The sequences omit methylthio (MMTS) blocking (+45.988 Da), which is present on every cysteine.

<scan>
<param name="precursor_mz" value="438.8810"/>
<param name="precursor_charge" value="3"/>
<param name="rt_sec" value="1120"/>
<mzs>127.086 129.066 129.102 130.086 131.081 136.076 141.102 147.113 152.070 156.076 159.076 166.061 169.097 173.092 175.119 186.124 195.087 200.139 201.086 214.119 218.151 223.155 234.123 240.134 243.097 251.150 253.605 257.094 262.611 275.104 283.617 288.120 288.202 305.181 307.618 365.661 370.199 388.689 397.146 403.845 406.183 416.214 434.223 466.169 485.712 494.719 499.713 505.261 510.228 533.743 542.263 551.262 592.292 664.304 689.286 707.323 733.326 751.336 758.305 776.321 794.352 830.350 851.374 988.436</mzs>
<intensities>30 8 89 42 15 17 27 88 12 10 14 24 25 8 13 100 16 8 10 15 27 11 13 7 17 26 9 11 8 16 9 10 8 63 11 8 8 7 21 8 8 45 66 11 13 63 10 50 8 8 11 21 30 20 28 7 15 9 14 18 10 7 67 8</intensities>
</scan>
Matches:
1. NVIHGSDSAESAK	99%
Formula: C53H87N17O22 | Monoisotopic mass: 1313.6212 Da | Error: +0.0 ppm | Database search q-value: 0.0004 | Measured neutral mass: 1313.621 Da
Interpreted peaks:
129.102: y1-H2O
130.086: y1-NH3
131.081: internal-SA-CO
147.113: y1
159.076: internal-SA
173.092: internal-AE-CO
186.124: a2
195.087: internal-HG
200.139: y2-H2O
201.086: internal-AE
214.119: b2
218.151: y2
223.155: internal-IH-CO
251.150: internal-IH
288.120: internal-SAE
305.181: y3
397.146: internal-HGSD
416.214: y4-H2O
434.223: y4
485.712: y10-H2O²⁺
494.719: y10²⁺
505.261: y5
551.262: y11²⁺
592.292: y6
707.323: y7
794.352: y8
851.374: y9
988.436: y10

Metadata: Sample origin: Marchantia polymorpha. Digested with trypsin. The instrument in this experiment was Orbitrap Exploris 480; ions were fragmented by HCD.